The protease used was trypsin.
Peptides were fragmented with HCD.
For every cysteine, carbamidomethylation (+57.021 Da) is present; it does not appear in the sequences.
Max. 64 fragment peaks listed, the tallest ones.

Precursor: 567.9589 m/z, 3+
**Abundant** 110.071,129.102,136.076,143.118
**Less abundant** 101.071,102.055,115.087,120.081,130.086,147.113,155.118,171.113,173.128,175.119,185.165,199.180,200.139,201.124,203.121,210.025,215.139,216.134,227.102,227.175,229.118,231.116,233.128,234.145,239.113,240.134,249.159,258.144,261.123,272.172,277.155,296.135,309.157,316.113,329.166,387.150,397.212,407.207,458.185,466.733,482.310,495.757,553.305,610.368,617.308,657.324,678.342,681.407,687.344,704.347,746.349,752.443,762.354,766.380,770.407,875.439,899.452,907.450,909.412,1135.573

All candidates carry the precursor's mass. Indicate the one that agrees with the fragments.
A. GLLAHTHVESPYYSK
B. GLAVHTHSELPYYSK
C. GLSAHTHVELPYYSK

Candidate C. Match counts for b and y ions: 7 for A, 10 for B and 14 for C.

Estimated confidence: 0.99
Identified fragments: immonium E (102.055) | immonium H (110.071) | y1-H2O (129.102) | y1-NH3 (130.086) | immonium Y (136.076) | a2 (143.118) | y1 (147.113) | b2 (171.113) | int(LS-CO) (173.128) | int(LS) (201.124) | y2-H2O (216.134) | int(VE) (229.118) | int(PY-CO) (233.128) | y2 (234.145) | int(HT) (239.113) | b3-H2O (240.134) | b3 (258.144) | int(PY) (261.123) | int(SAH) (296.135) | y5(2+) (329.166) | y3 (397.212) | b9(2+) (466.733) | y5 (657.324) | y11-H2O(2+) (678.342) | y11(2+) (687.344) | b7 (704.347) | y13(2+) (766.380) | y6 (770.407) | y7 (899.452) | y9 (1135.573)